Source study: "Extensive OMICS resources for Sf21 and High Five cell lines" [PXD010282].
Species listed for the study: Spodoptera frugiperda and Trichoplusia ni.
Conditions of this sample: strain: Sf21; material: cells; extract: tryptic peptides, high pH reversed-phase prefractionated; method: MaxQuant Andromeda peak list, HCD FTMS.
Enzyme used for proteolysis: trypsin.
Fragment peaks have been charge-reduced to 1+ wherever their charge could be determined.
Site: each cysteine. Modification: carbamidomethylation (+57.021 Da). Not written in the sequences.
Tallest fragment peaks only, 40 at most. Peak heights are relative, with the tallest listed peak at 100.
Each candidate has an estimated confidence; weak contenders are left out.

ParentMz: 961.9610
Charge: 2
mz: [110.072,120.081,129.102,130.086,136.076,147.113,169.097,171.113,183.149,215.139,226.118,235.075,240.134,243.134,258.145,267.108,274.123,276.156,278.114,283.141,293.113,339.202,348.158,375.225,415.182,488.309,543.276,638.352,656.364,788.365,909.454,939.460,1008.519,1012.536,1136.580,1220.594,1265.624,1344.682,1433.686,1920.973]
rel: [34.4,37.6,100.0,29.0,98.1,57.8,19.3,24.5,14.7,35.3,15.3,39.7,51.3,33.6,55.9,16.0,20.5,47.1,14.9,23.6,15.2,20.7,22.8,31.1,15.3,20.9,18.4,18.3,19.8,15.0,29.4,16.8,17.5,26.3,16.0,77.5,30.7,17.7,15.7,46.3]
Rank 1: GIICMQPPSPFFDANTK [probable]
Precursor error: +0.4 ppm
Bonds covered: 4 of 16
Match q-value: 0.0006
Protein: Carboxylic ester hydrolase (SFRICE025689.2, A0A2H1WXB4)
Residues: 78-94
Observed mass: 1921.907 Da
Fragment annotation: 120.081 (immonium F) | 129.102 (y1-H2O) | 130.086 (y1-NH3) | 147.113 (y1) | 171.113 (b2) | 939.460 (y8) | 1220.594 (y11)